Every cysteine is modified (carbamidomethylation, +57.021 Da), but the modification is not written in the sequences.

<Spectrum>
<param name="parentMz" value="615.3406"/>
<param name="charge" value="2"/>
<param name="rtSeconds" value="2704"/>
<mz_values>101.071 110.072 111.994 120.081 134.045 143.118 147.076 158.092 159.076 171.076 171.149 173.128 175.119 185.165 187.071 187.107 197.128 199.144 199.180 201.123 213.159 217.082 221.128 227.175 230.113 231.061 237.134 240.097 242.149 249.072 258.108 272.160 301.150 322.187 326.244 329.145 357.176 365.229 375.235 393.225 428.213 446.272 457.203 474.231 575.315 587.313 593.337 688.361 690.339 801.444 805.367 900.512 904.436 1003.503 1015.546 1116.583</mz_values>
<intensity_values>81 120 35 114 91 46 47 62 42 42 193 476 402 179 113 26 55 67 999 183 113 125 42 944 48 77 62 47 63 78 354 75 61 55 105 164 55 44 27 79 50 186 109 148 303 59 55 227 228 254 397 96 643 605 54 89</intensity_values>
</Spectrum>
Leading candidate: ILVVDDEASIR - firm
Matched intensity: 67%
Bond coverage: 9 of 10
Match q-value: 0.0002
Organism: Synechococcus elongatus
Measured neutral mass: 1228.667 Da
Order not fixed by the main ion series: S9-I10
Matched peaks: 158.092 is y1-NH3, 159.076 is int(AS), 171.149 is int(VV-CO), 173.128 is int(SI-CO), 175.119 is y1, 185.165 is int(LV-CO), 199.144 is int(VV), 199.180 is a2, 201.123 is int(SI), 213.159 is int(LV), 227.175 is b2, 231.061 is int(DD), 272.160 is int(ASI), 326.244 is b3, 375.235 is y3, 446.272 is y4, 575.315 is y5, 690.339 is y6, 805.367 is y7, 904.436 is y8, 1003.503 is y9, 1116.583 is y10

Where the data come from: Taxonomy: Synechococcus elongatus PCC 7942 = FACHB-805. The sample: strain: PCC 7942; material: isolated thylakoid membranes; genotype: wild type; medium: BG11; treatment: growth light (40 µmol photons m-2 s-1); time: 14 days. The digest was prepared with trypsin. Acquisition instrument: Q Exactive.